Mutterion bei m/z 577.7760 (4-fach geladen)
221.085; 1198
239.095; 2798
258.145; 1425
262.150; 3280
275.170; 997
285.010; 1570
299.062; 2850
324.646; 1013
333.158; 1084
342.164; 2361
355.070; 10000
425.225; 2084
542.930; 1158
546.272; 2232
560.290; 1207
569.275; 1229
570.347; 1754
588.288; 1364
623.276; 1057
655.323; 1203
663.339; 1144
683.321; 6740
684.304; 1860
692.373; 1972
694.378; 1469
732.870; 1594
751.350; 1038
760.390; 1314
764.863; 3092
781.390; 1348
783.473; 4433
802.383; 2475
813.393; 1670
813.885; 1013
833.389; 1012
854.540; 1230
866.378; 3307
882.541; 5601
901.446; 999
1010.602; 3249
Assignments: 683.321 (b6+); 866.378 (y7+); 262.150 (y2+); 764.863 (y13++); 802.383 (y7-CH4SO+); 342.164 (b6++); 813.393 (y14++); 781.390 (y14-CH4SO++); 569.275 (b5+); 560.290 (b10++); 655.323 (a6+); 333.158 (b6-H2O++); 623.276 (y5+); 901.446 (y8-CH4SO+)
Possible peptides:
* TRHSSNPPLESHVGWVM(ox)DSR, 90%
Modifications: oxidation on M17; Molecular formula: C97H150N32O32S; Calculated mass: 2307.0815 Da; Mass error: -2.8 ppm; Backbone bonds with an ion: 7 of 19; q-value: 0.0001; Measured neutral mass: 2307.075 Da

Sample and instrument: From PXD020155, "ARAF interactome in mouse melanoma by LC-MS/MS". Derived from Mus musculus. Experimental condition: strain: NRAS-mutated mouse melanoma cells; material: cultured melanoma cells; medium: HAM F-12 with 10% fetal bovine serum; extract: anti-ARAF immunoprecipitation, on-bead tryptic digest. The proteins had been digested by trypsin. Fragmentation: HCD; instrument: Q Exactive HF-X.